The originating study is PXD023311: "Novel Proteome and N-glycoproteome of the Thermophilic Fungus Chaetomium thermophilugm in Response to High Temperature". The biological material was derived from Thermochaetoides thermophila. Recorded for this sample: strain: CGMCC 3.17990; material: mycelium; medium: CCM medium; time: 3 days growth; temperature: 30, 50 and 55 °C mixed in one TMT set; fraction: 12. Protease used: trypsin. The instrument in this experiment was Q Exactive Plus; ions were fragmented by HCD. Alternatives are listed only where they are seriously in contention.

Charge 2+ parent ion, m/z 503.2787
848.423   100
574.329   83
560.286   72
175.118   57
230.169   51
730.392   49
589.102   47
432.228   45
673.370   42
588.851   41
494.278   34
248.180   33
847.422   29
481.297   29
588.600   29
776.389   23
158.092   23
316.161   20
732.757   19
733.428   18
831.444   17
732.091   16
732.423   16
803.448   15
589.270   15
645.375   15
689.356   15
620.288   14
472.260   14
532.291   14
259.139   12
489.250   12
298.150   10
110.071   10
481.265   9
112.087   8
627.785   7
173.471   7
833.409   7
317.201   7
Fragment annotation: y1 175.118; y6 574.329; y7 689.356; b1 317.201; b2 432.228; b3 489.250; b4 560.286; b5 673.370; b6 730.392; b7 831.444; y1-NH3 158.092; y2-NH3 259.139; y3-NH3 316.161; a4 532.291; a5 645.375; a7 803.448; p-H2O++ 494.278; imm(R-NH3) 112.087; intact tag 230.169
Interpretation: (tmt)-SDGALGTR
Certainty: 99%
Theoretical neutral mass: 1004.5454 Da; Precursor error: -2.5 ppm; Organism: Chaetomium thermophilum; Order not shown by the fragments: none